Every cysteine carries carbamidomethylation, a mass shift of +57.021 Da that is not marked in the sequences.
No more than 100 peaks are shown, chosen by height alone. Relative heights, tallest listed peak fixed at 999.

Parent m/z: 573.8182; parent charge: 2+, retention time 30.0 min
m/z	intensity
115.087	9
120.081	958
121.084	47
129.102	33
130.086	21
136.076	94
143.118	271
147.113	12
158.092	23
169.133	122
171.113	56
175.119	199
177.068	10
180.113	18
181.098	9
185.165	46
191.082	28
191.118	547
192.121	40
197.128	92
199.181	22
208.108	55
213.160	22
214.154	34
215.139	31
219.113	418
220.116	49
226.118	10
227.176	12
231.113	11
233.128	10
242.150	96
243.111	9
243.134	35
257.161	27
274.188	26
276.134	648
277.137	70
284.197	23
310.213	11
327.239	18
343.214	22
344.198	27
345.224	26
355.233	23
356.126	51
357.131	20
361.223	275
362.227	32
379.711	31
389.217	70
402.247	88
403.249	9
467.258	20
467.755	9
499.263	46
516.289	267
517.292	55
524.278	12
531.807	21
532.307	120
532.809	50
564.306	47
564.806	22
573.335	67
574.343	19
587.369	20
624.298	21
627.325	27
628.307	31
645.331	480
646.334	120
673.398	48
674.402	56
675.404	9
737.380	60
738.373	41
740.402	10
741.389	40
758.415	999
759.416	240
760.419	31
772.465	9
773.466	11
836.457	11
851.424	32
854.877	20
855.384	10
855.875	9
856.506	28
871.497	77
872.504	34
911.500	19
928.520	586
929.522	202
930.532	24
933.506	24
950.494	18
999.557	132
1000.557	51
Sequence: FAGILENGAVR
Est. probability: 99%
Mods: none
Molecular formula: C51H83N15O15
Intensity explained: 83%
Bond coverage: 10 of 10
From protein: Beta-2-glycoprotein 1 (APOH, P02749)
Position in protein: 86-96
Neutral mass: 1145.622 Da
Explained peaks: 120.08 [immonium F], 121.08 [immonium F isotope], 143.12 [internal GI-CO], 158.09 [y1-NH3], 171.11 [internal GI], 175.12 [y1], 191.12 [a2], 192.12 [a2 isotope], 199.18 [internal IL-CO], 215.14 [internal LE-CO], 219.11 [b2], 220.12 [b2 isotope], 227.18 [internal IL], 242.15 [internal AGI], 243.11 [internal NGA], 243.13 [internal LE], 257.16 [y2-NH3], 274.19 [y2], 276.13 [b3], 277.14 [b3 isotope], 284.20 [internal GIL], 345.22 [y3], 355.23 [internal AGIL], 361.22 [a4], 362.23 [a4 isotope], 379.71 [y7++], 389.22 [b4], 402.25 [y4], 403.25 [y4 isotope], 499.26 [y5-NH3], 516.29 [y5], 517.29 [y5 isotope], 627.33 [y6-H2O], 628.31 [y6-NH3], 645.33 [y6], 646.33 [y6 isotope], 740.40 [y7-H2O], 741.39 [y7-NH3], 758.42 [y7], 759.42 [y7 isotope], 760.42 [y7 2nd isotope], 871.50 [y8], 872.50 [y8 isotope], 911.50 [y9-NH3], 928.52 [y9], 929.52 [y9 isotope], 930.53 [y9 2nd isotope], 999.56 [y10], 1000.56 [y10 isotope]

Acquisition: The sample material stems from Homo sapiens. Recorded for this sample: material: urine; clinical group: healthy; extract: protein fraction (ultrafiltration retentate, digested); fraction: fraction 3-5; method: LC-MS/MS, Q Exactive. Ion dissociation was performed by HCD.